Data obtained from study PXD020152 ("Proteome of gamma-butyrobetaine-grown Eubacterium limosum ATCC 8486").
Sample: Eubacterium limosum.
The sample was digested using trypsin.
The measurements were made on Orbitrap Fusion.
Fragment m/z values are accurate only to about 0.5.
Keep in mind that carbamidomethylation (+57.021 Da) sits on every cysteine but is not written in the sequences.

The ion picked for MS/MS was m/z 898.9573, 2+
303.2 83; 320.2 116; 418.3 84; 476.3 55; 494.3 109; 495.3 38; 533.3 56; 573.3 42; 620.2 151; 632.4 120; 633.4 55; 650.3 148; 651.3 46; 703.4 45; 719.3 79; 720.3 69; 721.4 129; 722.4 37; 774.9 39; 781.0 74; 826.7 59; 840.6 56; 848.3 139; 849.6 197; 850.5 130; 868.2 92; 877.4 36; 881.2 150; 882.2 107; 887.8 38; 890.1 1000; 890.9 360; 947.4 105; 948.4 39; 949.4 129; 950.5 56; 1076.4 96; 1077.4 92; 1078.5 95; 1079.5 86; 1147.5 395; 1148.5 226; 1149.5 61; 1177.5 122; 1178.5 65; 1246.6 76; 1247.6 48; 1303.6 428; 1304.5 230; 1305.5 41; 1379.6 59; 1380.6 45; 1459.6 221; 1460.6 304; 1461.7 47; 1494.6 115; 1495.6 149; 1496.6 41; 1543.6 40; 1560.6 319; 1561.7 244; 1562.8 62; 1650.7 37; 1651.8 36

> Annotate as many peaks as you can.
y3 (303.2), b3-H2O (320.2), y4 (418.3), b5-H2O (476.3), b5 (494.3), b5 isotope (495.3), y6 (620.2), b7-H2O (632.4), b7-H2O isotope (633.4), b7 (650.3), b7 isotope (651.3), b8-H2O (703.4), y7 (719.3), b8 (721.4), b8 isotope (722.4), y16 2+ (781.0), y8 (848.3), y17 2+ (849.6), parent-H2O 2+ (890.1), y9 (947.4), y9 isotope (948.4), b10 (949.4), b10 isotope (950.5), y10 (1076.4), b11 (1078.5), y11 (1147.5), y11 isotope (1148.5), b12 (1177.5), b12 isotope (1178.5), y13 (1303.6), y13 isotope (1304.5), b14 (1379.6), b14 isotope (1380.6), y15 (1459.6), b15 (1494.6), y16-NH3 (1543.6), y16 (1560.6), y16 isotope (1561.7), b17 (1650.7), b17 isotope (1651.8)

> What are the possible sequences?
VHTGVGVAEVEVSDDGVK
Estimated probability: 0.99

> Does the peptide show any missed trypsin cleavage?
The peptide contains none.

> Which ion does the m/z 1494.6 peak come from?
Peak at m/z 1494.6, assigned b15: the first 15 residues (VHTGVGVAEVEVSDD), charge 1+.

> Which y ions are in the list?
y3, y4, y6, y7, y8, y9, y10, y11, y13, y15, y16 and y17.